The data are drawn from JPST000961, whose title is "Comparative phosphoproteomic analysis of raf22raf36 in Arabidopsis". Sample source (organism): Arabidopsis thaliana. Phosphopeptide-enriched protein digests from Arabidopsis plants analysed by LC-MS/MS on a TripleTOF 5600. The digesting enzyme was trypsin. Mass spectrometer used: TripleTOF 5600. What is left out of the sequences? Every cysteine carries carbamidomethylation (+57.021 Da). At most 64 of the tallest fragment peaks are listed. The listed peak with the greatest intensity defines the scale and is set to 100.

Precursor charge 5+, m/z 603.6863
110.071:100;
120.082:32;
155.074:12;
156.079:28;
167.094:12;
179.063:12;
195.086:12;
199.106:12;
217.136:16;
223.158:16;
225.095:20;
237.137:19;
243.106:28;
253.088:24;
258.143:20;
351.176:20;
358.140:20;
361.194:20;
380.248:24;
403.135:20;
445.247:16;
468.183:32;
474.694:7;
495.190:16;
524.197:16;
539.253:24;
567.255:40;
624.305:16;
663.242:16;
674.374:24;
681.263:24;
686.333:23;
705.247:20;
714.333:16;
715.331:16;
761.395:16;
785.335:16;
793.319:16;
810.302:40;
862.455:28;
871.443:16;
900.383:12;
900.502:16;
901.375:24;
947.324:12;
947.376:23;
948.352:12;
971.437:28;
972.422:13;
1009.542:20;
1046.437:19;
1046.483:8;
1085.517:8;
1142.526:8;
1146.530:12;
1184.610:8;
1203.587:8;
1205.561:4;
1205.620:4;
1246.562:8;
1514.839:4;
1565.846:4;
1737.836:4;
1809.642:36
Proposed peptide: SENHVFADAIGHHIQNVVVHEGEHDSH
Confidence: 99%
Modifications: none
Elemental formula: C129H188N42O43
Mass error: +4.5 ppm
Share of listed intensity explained: 45%
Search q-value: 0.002
Source protein: AT4G23670 protein (At4g23670, Q9SUR0)
Residues: 26-52
Protein's organism: Arabidopsis thaliana
Observed mass: 3013.395 Da
Specificity: one end was not made by the enzyme
Ion assignments: H immonium at 110.07 | F immonium at 120.08 | y1 at 156.08 | y2-H2O at 225.10 | int HV at 237.14 | y2 at 243.11 | y3 at 358.14 | b4 at 468.18 | y4 at 495.19 | b5 at 567.26 | y6-H2O at 663.24 | y6 at 681.26 | a6 at 686.33 | b6 at 714.33 | y7 at 810.30 | b8 at 900.38 | y8 at 947.38 | b9 at 971.44 | y9 at 1046.44 | y21-NH3^2 at 1142.53